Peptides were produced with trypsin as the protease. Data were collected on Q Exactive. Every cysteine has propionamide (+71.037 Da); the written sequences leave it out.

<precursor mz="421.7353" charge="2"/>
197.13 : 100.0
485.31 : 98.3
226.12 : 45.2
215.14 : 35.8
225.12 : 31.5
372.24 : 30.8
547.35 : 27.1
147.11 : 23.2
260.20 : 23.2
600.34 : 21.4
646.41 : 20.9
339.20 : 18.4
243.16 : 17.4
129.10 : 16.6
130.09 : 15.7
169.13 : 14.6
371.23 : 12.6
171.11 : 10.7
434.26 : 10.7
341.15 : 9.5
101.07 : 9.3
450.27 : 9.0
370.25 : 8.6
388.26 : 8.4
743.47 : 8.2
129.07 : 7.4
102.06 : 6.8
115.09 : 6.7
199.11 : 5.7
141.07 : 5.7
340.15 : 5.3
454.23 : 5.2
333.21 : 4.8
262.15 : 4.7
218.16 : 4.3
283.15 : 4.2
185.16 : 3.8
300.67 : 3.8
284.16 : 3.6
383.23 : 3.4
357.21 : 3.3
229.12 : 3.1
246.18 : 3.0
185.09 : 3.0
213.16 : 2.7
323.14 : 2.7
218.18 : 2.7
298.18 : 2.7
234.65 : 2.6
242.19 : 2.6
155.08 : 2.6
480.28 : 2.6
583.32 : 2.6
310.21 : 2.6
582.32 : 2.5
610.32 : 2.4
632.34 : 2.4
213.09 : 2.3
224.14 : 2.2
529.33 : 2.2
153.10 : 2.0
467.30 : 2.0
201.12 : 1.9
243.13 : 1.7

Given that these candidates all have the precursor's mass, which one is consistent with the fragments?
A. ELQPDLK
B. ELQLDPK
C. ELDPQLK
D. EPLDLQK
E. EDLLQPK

Best fit: C

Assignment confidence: firm, 99%
Matched peaks: 485.31 y(4)+, 226.12 internal PQ, 215.14 a(2)+, 225.12 b(2)-H2O+, 147.11 y(1)+, 260.20 y(2)+, 600.34 y(5)+, 339.20 internal PQL, 243.16 y(4)++, 129.10 y(1)-H2O+, 130.09 y(1)-NH3+, 371.23 y(3)-NH3+, 341.15 internal DPQ, 101.07 immonium Q, 370.25 y(3)-H2O+, 388.26 y(3)+, 102.06 a(1)+, 340.15 b(3)-H2O+, 454.23 internal LDPQ, 300.67 y(5)++, 357.21 y(6)++, 229.12 internal LD, 185.09 internal DP-CO, 234.65 y(4)-NH3++, 242.19 y(2)-H2O+, 582.32 y(5)-H2O+, 213.09 internal DP, 467.30 y(4)-H2O+, 201.12 internal LD-CO, 243.13 b(2)+